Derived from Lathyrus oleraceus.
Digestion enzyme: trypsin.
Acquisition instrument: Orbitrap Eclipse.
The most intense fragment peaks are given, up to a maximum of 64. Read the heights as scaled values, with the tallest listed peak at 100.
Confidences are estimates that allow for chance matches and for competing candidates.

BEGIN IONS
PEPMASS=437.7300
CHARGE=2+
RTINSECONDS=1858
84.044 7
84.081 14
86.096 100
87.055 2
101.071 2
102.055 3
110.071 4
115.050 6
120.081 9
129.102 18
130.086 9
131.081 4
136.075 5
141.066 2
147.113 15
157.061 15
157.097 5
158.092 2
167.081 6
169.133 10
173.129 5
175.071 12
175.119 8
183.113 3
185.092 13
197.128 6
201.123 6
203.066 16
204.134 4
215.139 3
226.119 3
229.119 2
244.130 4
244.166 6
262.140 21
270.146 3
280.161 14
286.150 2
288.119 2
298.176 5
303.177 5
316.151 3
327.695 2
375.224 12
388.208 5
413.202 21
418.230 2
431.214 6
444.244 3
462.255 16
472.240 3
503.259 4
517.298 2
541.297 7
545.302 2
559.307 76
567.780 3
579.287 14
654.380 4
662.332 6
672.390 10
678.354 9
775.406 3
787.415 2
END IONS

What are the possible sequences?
{"SDIPSIDK": 0.99}

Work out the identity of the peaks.
imm K-NH3	84.081
imm L/I	86.096
y1-H2O	129.102
y1-NH3	130.086
y1	147.113
internal PS-CO	157.097
internal PS-H2O	167.081
internal SI-CO	173.129
a2	175.071
internal SI-H2O	183.113
internal PS	185.092
internal SI	201.123
b2	203.066
internal DI	229.119
y2-H2O	244.130
y2	262.140
internal IPS	298.176
b3	316.151
y6-H2O^2	327.695
y3	375.224
b4	413.202
y4-H2O	444.244
y4	462.255
y5-H2O	541.297
y5	559.307
y6-H2O	654.380
y6	672.390
y7	787.415

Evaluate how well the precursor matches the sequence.
Taking 437.7295 as the calculated m/z, the error equals +1.2 ppm.

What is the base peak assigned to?
The signal at m/z 86.096 corresponds to imm L/I, namely the immonium ion of leucine or isoleucine.

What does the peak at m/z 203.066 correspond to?
m/z: 203.066 | Ion: b2 | Description: the first 2 residues (SD), charge 1+

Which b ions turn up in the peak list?
b2, b3 and b4.